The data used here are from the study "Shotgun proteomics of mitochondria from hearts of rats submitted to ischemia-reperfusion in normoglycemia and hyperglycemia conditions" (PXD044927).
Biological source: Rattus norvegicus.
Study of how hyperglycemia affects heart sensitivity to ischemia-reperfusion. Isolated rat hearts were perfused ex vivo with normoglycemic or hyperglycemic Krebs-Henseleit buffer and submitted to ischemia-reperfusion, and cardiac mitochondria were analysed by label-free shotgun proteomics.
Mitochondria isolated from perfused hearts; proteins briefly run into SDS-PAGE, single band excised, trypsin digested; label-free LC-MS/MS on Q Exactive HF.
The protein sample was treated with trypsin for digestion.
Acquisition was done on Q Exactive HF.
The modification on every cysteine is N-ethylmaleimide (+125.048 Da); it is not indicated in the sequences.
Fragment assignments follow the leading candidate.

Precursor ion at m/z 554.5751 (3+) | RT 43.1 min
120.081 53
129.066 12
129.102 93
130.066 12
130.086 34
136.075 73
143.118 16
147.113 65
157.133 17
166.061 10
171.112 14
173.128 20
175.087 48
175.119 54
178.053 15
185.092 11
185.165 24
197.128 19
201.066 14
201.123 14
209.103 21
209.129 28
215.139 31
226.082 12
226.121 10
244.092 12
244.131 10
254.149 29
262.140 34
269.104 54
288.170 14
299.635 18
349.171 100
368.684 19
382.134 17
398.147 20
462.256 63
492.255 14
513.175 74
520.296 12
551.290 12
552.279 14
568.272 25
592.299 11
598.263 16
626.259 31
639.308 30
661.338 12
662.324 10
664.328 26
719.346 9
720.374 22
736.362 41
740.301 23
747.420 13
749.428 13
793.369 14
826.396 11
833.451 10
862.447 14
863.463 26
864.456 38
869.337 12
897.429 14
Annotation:
y1	147.11
y2	262.14
y3	349.17
y3 2+	175.09
y4	462.26
y5	664.33
y6	793.37
b2	269.10
b3	398.15
b4	513.18
b5	626.26
b6	740.30
b7	869.34
y1-H2O	129.10
y1-NH3	130.09
y2-H2O	244.13
a5	598.26
internal HED	382.13
First choice: MHEDINEEW[Oxidation]ISDK
Estimated probability: 0.90
PTMs: oxidation on W9; Calculated mass: 1660.7039 Da; Error: -0.3 ppm; Bonds covered: 11 of 12; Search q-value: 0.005; From protein: NADH-ubiquinone oxidoreductase 75 kDa subunit, mitochondrial (Ndufs1, Q66HF1); Location: 277-289; Organism: Rattus norvegicus; Residues the ladder does not order: M1-H2